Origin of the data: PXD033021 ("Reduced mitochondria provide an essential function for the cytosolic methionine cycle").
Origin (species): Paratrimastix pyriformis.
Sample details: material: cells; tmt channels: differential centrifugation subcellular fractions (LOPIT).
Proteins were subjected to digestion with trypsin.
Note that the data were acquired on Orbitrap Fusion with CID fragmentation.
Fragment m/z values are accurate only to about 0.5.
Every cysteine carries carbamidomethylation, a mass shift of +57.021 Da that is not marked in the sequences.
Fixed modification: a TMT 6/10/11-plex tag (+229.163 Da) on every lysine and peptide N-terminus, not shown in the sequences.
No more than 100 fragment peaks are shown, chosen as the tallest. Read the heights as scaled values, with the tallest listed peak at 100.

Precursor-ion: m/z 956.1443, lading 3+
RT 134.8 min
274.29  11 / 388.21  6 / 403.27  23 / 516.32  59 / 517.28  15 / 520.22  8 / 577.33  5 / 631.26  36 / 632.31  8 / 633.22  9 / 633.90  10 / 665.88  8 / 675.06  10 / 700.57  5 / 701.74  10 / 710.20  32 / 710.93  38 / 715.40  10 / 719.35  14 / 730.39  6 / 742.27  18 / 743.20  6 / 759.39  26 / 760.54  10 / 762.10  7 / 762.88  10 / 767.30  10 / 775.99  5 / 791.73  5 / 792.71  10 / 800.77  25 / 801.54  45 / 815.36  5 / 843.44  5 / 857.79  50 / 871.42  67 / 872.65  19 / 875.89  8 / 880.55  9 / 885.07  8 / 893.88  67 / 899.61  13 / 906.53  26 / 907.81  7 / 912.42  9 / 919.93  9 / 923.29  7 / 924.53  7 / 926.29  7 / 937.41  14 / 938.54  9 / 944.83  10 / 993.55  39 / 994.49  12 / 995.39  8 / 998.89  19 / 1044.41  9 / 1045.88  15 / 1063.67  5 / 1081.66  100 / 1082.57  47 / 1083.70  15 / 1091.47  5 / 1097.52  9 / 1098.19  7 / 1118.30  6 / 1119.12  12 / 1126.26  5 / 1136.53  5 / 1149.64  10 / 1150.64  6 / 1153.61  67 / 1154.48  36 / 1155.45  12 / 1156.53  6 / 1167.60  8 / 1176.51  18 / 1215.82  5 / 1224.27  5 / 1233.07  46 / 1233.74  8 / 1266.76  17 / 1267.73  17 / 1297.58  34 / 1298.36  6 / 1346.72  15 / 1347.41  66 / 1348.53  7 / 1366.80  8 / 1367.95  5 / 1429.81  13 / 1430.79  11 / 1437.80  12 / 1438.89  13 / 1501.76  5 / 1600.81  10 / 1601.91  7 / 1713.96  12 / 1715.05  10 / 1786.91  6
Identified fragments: 274.29 (y2 +VR), 403.27 (y3 +E), 631.26 (y5 +DL), 759.39 (y6 +Q), 906.53 (y7 +F), 993.55 (y8 +S), 1153.61 (y9 +C), 577.33 (y9++), 1266.76 (y10 +I), 1429.81 (y11 +Y), 715.40 (y11++), 801.54 (y13++ +TA), 893.88 (y15++ +PS), 998.89 (y17++ +PL), 388.21 (b2 +GT), 871.42 (b6), 1081.66 (b8 +PL), 1366.80 (b11 +PST), 1437.80 (b12 +A), 719.35 (b12++), 1600.81 (b13 +Y), 1713.96 (b14 +I), 857.79 (b14++), 937.41 (b15++ +C), 1233.07 (b20++), 1297.58 (b21++ +E), 1346.72 (b22++ +V), 1136.53 (y9-NH3), 675.06 (b11-H2O++), 843.44 (a6), 516.32 (y4 or b3), 1176.51 (y20++ or b19++), 632.31 (y5 M+1), 760.54 (y6 M+1), 994.49 (y8 M+1), 1082.57 (b8 M+1), 1154.48 (y9 M+1), 1267.73 (y10 M+1), 1367.95 (b11 M+1), 1430.79 (y11 M+1), 1438.89 (b12 M+1), 1715.05 (b14 M+1)
Top candidate: GTQPEEPLPSTAYICSFQDLEVR (99%)
Formula: C123[13C]4H197N30[15N]O42S
Precursor error: +1.8 ppm
Explained intensity: 63%
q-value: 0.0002
Protein match: WD40 repeat protein (PAPYR_4165, A0ABQ8UMS2)
Position in protein: 171-193
Protein's organism: Paratrimastix pyriformis